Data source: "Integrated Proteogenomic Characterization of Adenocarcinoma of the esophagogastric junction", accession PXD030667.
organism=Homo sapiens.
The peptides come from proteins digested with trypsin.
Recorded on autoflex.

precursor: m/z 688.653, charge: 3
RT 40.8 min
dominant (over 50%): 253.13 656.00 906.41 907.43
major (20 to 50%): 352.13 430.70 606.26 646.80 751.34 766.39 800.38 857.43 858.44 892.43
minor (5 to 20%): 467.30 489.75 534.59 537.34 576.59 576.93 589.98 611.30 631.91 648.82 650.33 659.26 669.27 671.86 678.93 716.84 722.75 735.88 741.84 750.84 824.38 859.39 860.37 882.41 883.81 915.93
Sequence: S[+79.9663]LALVAHTGYLPHQQDPH
ID confidence: very strong
Mods: phosphorylation on S1 | Theoretical neutral mass: 2062.9626 Da | Intensity explained: 50% | Bond coverage: 6 of 17 | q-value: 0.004 | From protein: DmX-like protein 1 (DMXL1, Q9Y485) | Taxon: Homo sapiens | Order not fixed by the main ion series: S1-L2, A6-H7, T8-D16, P17-H18
Ions assigned: 253.13: y2, 352.13: b3, 537.34: b6-H3PO4, 606.26: y5-H2O, 646.80: y11^2+, 656.00: precursor-H3PO4^3+, 671.86: b13-H3PO4^2+, 735.88: b14-H3PO4^2+, 741.84: y13-H2O^2+, 750.84: y13^2+, 800.38: y14^2+, 857.43: b16-H3PO4^2+, 892.43: y16^2+, 906.41: b16^2+